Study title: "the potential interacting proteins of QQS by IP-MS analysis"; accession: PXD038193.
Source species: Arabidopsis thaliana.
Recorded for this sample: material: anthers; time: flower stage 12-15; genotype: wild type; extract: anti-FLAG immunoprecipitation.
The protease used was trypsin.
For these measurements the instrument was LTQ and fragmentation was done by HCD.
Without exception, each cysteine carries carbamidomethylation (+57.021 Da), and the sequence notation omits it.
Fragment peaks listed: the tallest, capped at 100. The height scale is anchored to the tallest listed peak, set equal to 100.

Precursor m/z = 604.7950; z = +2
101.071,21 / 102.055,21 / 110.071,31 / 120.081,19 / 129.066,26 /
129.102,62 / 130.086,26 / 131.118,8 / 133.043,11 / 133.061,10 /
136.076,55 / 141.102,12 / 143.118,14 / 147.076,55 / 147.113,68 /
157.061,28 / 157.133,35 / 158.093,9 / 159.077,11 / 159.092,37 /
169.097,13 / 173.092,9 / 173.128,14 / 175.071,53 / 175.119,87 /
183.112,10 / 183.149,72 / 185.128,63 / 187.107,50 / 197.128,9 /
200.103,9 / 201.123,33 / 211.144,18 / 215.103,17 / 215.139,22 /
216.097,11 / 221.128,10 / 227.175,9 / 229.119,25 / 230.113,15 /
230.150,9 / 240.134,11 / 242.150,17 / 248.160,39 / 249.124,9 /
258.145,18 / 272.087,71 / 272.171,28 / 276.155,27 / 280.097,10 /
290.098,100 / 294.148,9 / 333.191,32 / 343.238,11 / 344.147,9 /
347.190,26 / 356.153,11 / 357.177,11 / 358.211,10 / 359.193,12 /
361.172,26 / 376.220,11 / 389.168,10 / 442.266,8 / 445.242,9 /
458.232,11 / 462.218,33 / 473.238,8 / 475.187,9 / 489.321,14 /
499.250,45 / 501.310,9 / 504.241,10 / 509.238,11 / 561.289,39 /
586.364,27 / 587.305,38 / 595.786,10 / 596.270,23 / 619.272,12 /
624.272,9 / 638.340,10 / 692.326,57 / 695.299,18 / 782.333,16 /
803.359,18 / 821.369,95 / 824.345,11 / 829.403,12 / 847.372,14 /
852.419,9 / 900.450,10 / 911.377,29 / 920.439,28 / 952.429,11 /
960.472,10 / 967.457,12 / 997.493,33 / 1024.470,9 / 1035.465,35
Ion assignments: 147.113: y1 +K, 294.148: y2 +M[Oxidation], 509.238: y4 +SQ, 695.299: y6 +AD, 824.345: y7 +E, 911.377: y8 +S, 1024.470: y9 +L, 185.128: b2 +LA, 129.102: y1-H2O, 130.086: y1-NH3, 230.150: y2-CH4SO, 358.211: y3-CH4SO, 445.242: y4-CH4SO, 157.133: a2, 595.786: precursor-H2O(2+), 101.071: imm Q, 102.055: imm E
Suggested sequence: LALSEADSQM[Oxidation]K
Probability correct: 90%
Modifications: oxidation on M10 | Chemical formula: C49H85N13O20S | Theoretical neutral mass: 1207.5755 Da | Mass error: -0.0 ppm | Intensity explained: 18% | Cleavages seen: 7 of 10 | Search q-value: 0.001 | Stretches of unproven order: L1-A2, A6-D7, S8-Q9
Further peaks fit a co-eluting peptide: SSDVEMVDAEK/2 at m/z 605.27, with 175.071: b2, 276.155: y2, 290.098: b3, 347.190: y3, 389.168: b4, 462.218: y4, 561.289: y5, 692.326: y6, 821.369: y7, 920.439: y8, 1035.465: y9